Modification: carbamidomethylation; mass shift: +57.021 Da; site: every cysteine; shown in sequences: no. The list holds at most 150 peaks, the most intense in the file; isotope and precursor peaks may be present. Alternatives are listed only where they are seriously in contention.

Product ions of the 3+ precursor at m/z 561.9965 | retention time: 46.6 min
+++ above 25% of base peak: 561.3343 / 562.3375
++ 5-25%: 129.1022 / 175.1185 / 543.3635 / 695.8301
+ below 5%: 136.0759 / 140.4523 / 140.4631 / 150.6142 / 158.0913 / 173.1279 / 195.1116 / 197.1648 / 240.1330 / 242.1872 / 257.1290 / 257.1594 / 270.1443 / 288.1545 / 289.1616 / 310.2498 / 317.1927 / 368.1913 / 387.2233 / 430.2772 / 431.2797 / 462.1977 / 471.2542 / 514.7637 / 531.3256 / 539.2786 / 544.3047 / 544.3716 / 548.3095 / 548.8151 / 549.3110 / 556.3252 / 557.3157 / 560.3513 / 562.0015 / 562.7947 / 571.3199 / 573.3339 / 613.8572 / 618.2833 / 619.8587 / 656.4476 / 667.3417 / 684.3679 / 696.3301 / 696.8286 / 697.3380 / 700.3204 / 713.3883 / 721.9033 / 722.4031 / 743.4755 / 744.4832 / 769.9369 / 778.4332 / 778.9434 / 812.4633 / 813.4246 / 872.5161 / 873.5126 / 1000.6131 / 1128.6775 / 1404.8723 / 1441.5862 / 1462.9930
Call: KLGEQQKESIILAAR
ID confidence: 99%
Could also be: none
Mods: none | Molecular formula: C73H130N22O23 | Calculated mass: 1682.9679 Da | Precursor error: -0.1 ppm | From protein: ATP synthase subunit b (atpF, A0ABN3ZDJ2) | Residues: 93-107 | Organism: Bacillus atrophaeus | Neutral mass: 1682.968 Da
Assignments: 175.1185: y1 +R, 317.1927: y3 +AA, 430.2772: y4 +L, 543.3635: y5 +I, 656.4476: y6 +I, 743.4755: y7 +S, 872.5161: y8 +E, 1000.6131: y9 +K, 1128.6775: y10 +Q, 721.9033: y13^2 +GEQ, 778.4332: y14^2 +L, 242.1872: b2 +KL, 684.3679: b6, 812.4633: b7 +K, 471.2542: b8^2 +E, 514.7637: b9^2 +S, 571.3199: b10^2 +I, 158.0913: y1-NH3, 619.8587: y11-H2O^2, 713.3883: y13-NH3^2, 769.9369: y14-NH3^2, 539.2786: b5-NH3, 270.1443: b5-NH3^2, 667.3417: b6-NH3, 556.3252: prec-NH3^3, 257.1594: QK internal, 431.2797: y4+i, 544.3716: y5+i, 722.4031: y13^2+i, 744.4832: y7+i, 873.5126: y8+i

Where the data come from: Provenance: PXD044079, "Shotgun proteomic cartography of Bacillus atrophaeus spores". Organism of origin: Bacillus atrophaeus ATCC 9372. Sample conditions: strain: ATCC 9372; material: spores; extract: SDS-PAGE single band, trypsin digest. The proteins had been digested by trypsin. Source instrument: Q Exactive HF.